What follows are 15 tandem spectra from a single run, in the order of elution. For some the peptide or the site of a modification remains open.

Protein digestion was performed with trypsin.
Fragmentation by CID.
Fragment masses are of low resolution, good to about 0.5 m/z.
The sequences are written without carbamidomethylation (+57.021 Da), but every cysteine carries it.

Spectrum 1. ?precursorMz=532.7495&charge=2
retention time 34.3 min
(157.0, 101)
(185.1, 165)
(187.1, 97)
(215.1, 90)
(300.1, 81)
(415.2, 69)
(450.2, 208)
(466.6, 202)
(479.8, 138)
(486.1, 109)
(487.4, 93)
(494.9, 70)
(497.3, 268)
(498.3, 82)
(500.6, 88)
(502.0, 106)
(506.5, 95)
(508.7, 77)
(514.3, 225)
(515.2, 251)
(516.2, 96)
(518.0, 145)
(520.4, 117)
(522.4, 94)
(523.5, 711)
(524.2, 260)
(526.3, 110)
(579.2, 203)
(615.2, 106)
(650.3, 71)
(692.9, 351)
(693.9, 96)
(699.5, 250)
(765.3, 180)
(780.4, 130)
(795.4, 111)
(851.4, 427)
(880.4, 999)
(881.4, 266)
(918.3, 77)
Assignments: 450.2 y4+, 579.2 y5+, 650.3 y6+, 765.3 y7+, 880.4 y8+, 497.3 y9++, 185.1 b2+, 300.1 b3+, 415.2 b4+, 486.1 b5+, 615.2 b6+, 918.3 b9+, 157.0 a2+, 523.5 prec-H2O++, 881.4 y8+ isotope
Match: AIDDAEGM(ox)VK - 99%
Bond coverage: 7 of 9 | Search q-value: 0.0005

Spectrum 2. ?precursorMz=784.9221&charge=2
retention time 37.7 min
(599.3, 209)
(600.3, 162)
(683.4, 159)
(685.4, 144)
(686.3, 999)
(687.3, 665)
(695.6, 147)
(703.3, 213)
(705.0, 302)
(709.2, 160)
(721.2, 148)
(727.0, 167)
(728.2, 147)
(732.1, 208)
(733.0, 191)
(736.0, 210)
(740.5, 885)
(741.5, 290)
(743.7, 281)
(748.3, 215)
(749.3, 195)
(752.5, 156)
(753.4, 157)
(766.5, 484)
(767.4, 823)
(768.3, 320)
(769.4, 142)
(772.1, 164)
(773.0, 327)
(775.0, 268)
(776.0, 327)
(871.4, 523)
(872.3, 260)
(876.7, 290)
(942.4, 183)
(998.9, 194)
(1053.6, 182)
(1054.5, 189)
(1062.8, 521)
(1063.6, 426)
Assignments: 683.4 b6+, 776.0 prec-H2O++
Match: LRGELNPLQEASGGK - 60% or none of these - 40%

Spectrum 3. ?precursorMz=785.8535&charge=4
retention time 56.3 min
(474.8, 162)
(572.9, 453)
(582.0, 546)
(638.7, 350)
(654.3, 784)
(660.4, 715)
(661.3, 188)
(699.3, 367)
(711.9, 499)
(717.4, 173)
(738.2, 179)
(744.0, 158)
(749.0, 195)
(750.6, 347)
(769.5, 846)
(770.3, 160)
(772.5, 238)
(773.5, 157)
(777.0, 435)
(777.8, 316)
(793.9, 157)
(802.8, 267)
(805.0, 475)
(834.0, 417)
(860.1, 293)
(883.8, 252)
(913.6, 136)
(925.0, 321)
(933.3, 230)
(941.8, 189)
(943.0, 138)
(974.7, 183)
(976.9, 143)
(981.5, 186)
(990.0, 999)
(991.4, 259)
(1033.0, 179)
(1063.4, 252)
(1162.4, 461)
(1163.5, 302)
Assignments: 769.5 y14++, 805.0 y15++, 883.8 y17++, 941.8 y18++, 990.0 y19++, 660.4 y19+++, 717.4 y21+++, 991.4 b9+, 1162.4 b11+, 582.0 b11++, 738.2 b14++, 860.1 b17++, 1033.0 b21++, 933.3 b18++ or y18-NH3++, 1163.5 b11+ isotope
Match: DDRPYADGTGNPDTGADFGAAPDIDHLNPR - 90%
Bond coverage: 9 of 29 | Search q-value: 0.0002

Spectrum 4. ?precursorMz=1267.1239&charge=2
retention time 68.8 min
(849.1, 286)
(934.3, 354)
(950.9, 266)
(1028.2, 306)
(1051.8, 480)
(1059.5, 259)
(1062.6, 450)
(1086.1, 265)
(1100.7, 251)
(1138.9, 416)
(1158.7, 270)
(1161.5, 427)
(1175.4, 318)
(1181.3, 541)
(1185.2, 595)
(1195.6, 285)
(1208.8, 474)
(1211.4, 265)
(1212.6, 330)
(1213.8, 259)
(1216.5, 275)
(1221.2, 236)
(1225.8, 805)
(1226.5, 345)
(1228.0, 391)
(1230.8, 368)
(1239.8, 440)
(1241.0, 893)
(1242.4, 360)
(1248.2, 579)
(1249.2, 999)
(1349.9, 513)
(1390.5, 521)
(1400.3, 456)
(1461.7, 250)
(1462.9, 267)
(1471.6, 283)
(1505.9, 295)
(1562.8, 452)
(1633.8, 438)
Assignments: 934.3 y8+, 1062.6 y9+, 1161.5 y10+, 1390.5 y12+, 1461.7 y13+, 1562.8 y14+, 1633.8 y15+, 1051.8 y19++, 1471.6 b15+, 1216.5 a13+
Match: AGDSTPEELATATQVQGDYLPITR - 90%
Bond coverage: 8 of 23 | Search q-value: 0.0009

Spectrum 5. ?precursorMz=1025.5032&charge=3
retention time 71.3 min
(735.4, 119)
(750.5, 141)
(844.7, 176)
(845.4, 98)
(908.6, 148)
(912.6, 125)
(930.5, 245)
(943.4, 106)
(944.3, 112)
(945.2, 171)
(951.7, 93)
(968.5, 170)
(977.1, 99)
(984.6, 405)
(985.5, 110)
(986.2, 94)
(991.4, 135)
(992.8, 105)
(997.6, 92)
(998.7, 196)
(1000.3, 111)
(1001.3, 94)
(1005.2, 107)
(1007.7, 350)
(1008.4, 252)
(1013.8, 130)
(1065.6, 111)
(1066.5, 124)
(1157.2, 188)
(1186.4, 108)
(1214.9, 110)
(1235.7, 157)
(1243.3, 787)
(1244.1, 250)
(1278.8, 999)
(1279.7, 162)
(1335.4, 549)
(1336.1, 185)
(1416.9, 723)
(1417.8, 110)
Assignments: 1186.4 y11+, 968.5 y18++, 1157.2 y21++, 1214.9 y22++, 1243.3 y23++, 1278.8 y24++, 1335.4 y25++, 1416.9 y26++, 984.6 b18-H2O++
Match: NQYLAGDEFTLADLSHLPASHYIAGSQR - 90%
Bond coverage: 8 of 27 | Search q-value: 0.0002

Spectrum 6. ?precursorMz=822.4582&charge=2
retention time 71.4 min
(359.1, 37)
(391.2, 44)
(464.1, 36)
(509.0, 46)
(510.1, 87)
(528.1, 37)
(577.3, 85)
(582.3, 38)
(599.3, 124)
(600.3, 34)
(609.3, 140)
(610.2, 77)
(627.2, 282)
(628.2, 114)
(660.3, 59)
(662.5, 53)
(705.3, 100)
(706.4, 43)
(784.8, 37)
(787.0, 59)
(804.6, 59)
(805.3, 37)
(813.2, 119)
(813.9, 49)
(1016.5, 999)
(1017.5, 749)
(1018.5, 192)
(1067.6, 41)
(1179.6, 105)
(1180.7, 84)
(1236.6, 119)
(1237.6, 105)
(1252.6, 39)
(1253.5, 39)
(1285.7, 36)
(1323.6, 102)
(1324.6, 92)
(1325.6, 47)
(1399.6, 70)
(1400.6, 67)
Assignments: 359.1 y3+, 577.3 y5+, 804.6 y7+, 787.0 y14++, 1067.6 b10+, 1285.7 b12+, 813.2 prec-H2O++
Match: ATVQIVDLQVFASPR - 80% or ATVQIDVLQVFASPR - 10%
The order of two neighbouring residues is in doubt.

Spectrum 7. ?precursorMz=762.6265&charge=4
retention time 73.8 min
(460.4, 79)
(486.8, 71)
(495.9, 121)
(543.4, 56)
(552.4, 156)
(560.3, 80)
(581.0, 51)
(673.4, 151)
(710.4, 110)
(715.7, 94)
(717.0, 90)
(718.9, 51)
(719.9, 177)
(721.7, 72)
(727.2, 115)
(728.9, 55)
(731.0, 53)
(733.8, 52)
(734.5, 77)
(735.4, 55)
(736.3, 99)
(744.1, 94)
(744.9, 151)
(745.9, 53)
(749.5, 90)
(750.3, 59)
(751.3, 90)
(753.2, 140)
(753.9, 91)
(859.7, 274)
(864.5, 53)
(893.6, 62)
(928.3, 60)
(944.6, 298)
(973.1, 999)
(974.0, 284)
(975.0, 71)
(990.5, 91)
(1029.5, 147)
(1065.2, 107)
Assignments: 728.9 y13++, 864.5 y16++, 944.6 y17++, 973.1 y18++, 1029.5 y19++, 460.4 b9++, 990.5 b10+, 495.9 b10++, 552.4 b11++, 581.0 b12++, 731.0 b15-H2O++
Match: LHAQALTLAALGCSALVEYYDHQSGSGSK - 90%
Bond coverage: 6 of 28 | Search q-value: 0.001

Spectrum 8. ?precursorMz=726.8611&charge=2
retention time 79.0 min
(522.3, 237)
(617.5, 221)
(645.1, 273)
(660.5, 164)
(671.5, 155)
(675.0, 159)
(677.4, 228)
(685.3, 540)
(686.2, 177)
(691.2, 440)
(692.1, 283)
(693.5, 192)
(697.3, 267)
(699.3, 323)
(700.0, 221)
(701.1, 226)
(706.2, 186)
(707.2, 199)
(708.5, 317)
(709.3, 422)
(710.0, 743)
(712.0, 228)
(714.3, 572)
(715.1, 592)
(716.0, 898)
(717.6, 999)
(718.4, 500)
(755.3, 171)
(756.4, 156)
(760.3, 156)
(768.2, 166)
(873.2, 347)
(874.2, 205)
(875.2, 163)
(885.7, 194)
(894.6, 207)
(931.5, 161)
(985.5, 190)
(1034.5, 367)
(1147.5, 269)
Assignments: 522.3 y4+, 685.3 y5+, 756.4 y6+, 1034.5 y8+, 697.3 b6+, 768.2 b7+, 931.5 b8+, 1147.5 y9+ or b10-H2O+, 717.6 prec-H2O++, 686.2 y5+ isotope
Match: SFAIDYAYSFLR - 90%
Bond coverage: 4 of 11 | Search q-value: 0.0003

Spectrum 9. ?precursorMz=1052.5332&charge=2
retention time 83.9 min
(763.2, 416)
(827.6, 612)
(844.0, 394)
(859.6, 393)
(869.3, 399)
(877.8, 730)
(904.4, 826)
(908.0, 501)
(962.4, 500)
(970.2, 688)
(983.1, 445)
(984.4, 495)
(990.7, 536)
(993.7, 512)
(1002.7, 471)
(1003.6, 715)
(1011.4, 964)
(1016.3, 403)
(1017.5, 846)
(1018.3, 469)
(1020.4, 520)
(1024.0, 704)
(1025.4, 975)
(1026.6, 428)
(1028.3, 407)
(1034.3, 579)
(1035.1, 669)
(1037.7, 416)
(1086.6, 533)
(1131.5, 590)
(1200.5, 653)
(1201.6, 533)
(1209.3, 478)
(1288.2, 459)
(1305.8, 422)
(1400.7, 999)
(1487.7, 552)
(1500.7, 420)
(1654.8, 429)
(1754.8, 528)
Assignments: 904.4 y8+, 1017.5 y9+, 1131.5 y10+, 1487.7 y14+, 1200.5 b11+, 1654.8 b15-H2O+, 1018.3 y9+ isotope, 1201.6 b11+ isotope
Match: M(ox)LNEIGAVENIPDFIEGVK - 90%
Bond coverage: 4 of 18 | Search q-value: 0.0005

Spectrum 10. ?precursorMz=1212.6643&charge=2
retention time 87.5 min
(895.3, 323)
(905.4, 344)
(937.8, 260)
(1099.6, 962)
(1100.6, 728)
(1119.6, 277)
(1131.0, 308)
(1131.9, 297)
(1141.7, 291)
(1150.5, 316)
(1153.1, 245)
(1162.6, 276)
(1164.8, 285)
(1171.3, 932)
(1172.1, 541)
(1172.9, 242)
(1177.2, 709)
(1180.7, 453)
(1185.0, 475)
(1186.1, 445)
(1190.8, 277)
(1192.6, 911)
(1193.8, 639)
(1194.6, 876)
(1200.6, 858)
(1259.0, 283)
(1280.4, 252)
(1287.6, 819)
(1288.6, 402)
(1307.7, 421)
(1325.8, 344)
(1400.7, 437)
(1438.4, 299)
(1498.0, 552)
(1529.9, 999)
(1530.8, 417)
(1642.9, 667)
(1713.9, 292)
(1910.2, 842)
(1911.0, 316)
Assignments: 1099.6 y11+, 1200.6 y12+, 1287.6 y13+, 1400.7 y14+, 1529.9 y15+, 1642.9 y16+, 1713.9 y17+, 1910.2 y19+, 1325.8 b14+, 1119.6 b12-H2O+, 1307.7 b14-H2O+, 1100.6 y11+ isotope, 1288.6 y13+ isotope, 1530.8 y15+ isotope, 1911.0 y19+ isotope
Match: GDGTLAPVAIELSTPLLEGGLTTAK - 90%
Bond coverage: 8 of 24 | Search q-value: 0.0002

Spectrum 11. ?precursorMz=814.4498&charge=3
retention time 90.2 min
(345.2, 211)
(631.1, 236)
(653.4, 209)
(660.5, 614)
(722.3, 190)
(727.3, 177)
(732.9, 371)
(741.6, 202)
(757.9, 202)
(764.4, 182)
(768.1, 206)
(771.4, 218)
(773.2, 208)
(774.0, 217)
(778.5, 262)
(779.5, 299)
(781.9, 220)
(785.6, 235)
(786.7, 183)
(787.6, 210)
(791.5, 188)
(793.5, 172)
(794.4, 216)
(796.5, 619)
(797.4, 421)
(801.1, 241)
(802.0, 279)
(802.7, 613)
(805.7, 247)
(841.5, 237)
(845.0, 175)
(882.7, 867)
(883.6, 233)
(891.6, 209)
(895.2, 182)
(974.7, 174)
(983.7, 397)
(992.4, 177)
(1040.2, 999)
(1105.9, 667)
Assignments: 345.2 y3+, 660.5 y6+, 801.1 y14++, 895.2 y16++, 653.4 b6+, 841.5 b8+, 791.5 b14++, 891.6 b16++, 992.4 b18++, 1105.9 b20++, 882.7 b16-H2O++, 983.7 b18-H2O++, 1040.2 b19-H2O++
Match: ILAQQVTSPVQWETTVTTLLGR - 60% or none of these - 40%

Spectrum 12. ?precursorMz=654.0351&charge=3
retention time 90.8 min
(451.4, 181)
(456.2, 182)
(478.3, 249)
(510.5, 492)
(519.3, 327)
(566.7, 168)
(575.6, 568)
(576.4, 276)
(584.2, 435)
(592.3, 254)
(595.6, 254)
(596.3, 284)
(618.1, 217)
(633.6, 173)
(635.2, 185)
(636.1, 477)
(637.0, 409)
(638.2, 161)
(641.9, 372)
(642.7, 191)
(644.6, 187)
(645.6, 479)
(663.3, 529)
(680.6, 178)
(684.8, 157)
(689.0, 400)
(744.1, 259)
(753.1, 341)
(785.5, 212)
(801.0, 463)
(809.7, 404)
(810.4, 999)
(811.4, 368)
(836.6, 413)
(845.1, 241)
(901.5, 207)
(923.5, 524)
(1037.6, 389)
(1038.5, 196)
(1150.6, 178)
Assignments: 478.3 y4+, 592.3 y5+, 663.3 y6+, 810.4 y7+, 923.5 y8+, 689.0 y13++, 753.1 y14++, 809.7 y15++, 845.1 y16++, 901.5 y17++, 456.2 b5+, 1037.6 b11+, 519.3 b11++, 1150.6 b12+, 684.8 b14++, 785.5 b16++, 744.1 y14-H2O++, 510.5 b11-H2O++, 584.2 y11++ or b6+, 811.4 y7+ isotope, 1038.5 b11+ isotope
Match: ASLALQPIATAIFANSPFK - 99%
Bond coverage: 11 of 18 | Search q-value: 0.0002

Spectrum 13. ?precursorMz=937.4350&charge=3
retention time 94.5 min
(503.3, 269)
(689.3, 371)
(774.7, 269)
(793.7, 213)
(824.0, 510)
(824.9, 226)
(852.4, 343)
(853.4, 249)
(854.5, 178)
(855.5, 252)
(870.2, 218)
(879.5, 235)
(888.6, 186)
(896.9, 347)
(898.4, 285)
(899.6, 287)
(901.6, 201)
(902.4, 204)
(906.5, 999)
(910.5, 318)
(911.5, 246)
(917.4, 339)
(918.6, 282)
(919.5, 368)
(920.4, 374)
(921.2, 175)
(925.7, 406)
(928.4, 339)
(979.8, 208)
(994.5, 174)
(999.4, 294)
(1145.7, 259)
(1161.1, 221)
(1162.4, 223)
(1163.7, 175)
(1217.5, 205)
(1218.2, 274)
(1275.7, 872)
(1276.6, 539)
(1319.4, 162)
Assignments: 503.3 y4+, 689.3 y6+, 852.4 y7+, 999.4 y8+, 1162.4 y9+, 1319.4 b12+, 906.5 b16++, 979.8 b17++, 1145.7 b20-H2O++
Match: SPDALNSFINEMSNQYFYSVDIQK - 90%
Bond coverage: 6 of 23 | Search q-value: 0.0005

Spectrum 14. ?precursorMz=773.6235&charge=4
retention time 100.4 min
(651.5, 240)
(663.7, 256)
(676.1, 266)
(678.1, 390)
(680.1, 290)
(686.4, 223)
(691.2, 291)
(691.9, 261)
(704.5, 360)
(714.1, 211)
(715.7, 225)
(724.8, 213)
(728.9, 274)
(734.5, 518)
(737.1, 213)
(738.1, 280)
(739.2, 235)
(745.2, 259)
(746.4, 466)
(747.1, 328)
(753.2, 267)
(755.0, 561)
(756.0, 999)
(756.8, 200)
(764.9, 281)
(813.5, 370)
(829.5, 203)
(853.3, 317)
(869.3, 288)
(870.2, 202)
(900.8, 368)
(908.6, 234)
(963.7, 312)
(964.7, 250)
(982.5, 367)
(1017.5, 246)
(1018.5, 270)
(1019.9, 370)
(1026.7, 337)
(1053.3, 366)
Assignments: 853.3 y7+, 982.5 y8+, 1053.3 y9+, 869.3 y15++, 1026.7 y17++, 678.1 b12++, 734.5 b13++, 963.7 b17++, 1019.9 b18++
Match: KIEDAIDAAIQWLDTNQLAEADEFEDK - 90%
Bond coverage: 7 of 26 | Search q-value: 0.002

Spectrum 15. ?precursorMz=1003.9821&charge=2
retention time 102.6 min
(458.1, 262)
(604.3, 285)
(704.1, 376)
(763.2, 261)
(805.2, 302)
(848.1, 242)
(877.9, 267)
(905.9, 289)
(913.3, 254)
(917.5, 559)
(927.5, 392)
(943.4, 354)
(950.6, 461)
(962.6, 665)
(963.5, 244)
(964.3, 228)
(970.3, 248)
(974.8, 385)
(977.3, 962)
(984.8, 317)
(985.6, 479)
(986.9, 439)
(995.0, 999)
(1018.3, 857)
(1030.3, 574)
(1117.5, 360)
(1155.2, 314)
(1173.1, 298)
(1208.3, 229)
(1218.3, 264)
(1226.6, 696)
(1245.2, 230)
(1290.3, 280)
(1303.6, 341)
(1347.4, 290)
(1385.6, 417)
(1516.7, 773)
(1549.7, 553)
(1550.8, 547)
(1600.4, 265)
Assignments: 604.3 y5+, 1117.5 y10+, 1303.6 y12+, 917.5 y18++, 704.1 b7+, 1290.3 b13+, 1516.7 b15+, 1385.6 b14-H2O+, 995.0 prec-H2O++
Match: (ac)-MEGSSGLDAAIESLLNTEK - 90%
Bond coverage: 6 of 18 | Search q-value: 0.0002